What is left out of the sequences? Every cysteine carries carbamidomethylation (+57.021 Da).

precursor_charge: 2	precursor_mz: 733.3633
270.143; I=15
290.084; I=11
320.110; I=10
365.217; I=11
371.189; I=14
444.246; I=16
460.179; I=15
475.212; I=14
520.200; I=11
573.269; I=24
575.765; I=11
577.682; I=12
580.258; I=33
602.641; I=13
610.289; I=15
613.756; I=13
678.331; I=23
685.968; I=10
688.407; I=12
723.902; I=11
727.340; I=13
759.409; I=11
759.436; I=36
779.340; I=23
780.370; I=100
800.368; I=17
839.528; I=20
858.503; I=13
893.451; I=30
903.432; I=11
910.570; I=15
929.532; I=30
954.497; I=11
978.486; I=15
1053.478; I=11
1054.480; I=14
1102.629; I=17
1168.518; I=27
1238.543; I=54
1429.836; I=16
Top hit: LLADCITVCAAMK, probability 90%
Elemental formula: C61H108N16O19S3; Precursor mass error: -1.2 ppm; Cleavages seen: 5 of 12; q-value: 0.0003; Measured neutral mass: 1464.712 Da; Residues whose order the peaks leave open: L1-A3, T7-V8, C9-K13
Interpreted peaks:
270.143; I=15 <unknown>
290.084; I=11 <unknown>
320.110; I=10 <unknown>
365.217; I=11 <unknown>
371.189; I=14 <unknown>
444.246; I=16 <unknown>
460.179; I=15 <unknown>
475.212; I=14 <unknown>
520.200; I=11 <unknown>
573.269; I=24 <b5>
575.765; I=11 <y10-H2O++>
577.682; I=12 <unknown>
580.258; I=33 <y5>
602.641; I=13 <unknown>
610.289; I=15 <unknown>
613.756; I=13 <unknown>
678.331; I=23 <unknown>
685.968; I=10 <unknown>
688.407; I=12 <unknown>
723.902; I=11 <unknown>
727.340; I=13 <unknown>
759.409; I=11 <unknown>
759.436; I=36 <unknown>
779.340; I=23 <unknown>
780.370; I=100 <y7>
800.368; I=17 <unknown>
839.528; I=20 <unknown>
858.503; I=13 <unknown>
893.451; I=30 <y8>
903.432; I=11 <unknown>
910.570; I=15 <unknown>
929.532; I=30 <unknown>
954.497; I=11 <unknown>
978.486; I=15 <unknown>
1053.478; I=11 <y9>
1054.480; I=14 <unknown>
1102.629; I=17 <unknown>
1168.518; I=27 <y10>
1238.543; I=54 <unknown>
1429.836; I=16 <unknown>

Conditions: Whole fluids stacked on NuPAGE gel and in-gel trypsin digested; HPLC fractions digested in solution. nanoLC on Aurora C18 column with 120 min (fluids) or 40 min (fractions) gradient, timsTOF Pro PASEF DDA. enzyme=trypsin. Mass spectrometer: timsTOF Pro.